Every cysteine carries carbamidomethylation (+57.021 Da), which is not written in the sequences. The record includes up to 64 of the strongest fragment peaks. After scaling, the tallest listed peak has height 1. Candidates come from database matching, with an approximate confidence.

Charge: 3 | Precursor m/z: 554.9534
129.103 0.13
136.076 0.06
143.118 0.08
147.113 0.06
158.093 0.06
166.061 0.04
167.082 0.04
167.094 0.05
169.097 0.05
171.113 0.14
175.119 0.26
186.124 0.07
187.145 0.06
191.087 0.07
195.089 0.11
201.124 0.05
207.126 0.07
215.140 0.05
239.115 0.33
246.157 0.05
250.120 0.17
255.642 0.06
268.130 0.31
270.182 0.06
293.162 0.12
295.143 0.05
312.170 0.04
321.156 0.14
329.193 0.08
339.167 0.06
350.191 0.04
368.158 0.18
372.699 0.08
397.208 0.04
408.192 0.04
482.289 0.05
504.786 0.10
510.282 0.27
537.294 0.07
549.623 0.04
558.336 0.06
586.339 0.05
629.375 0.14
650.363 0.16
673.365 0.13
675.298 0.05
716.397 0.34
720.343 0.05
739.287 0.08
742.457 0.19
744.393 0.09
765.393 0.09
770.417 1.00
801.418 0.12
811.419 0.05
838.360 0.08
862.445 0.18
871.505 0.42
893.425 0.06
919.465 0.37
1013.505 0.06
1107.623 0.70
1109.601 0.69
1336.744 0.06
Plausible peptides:
1. RPQQPHGPDAQLYR	fairly high
Chemical formula: C72H111N25O21 | Precursor mass error: -0.2 ppm | Explained intensity: 26% | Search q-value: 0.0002 | Organism: Streptomyces rimosus | Stretches of unproven order: R1-Q4, P5-H6, A10-Y13
Fragment annotation:
- 175.119: y(1)
- 650.363: y(5)
- 765.393: y(6)
- 862.445: y(7)
- 919.465: y(8)
- 510.282: b(4)
- 255.642: b(4) 2+
- 744.393: b(6)
- 372.699: b(6) 2+
- 801.418: b(7)
- 1013.505: b(9)
- 158.093: y(1)-NH3
- 321.156: y(2)-NH3
- 716.397: a(6)
- 136.076: imm. Y

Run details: Sample species: Streptomyces rimosus subsp. rimosus. Recorded for this sample: material: cells. The proteins had been digested by trypsin. The instrument in this experiment was Q Exactive HF. Fragment m/z values are singly charged equivalents where a charge could be assigned, and as recorded otherwise.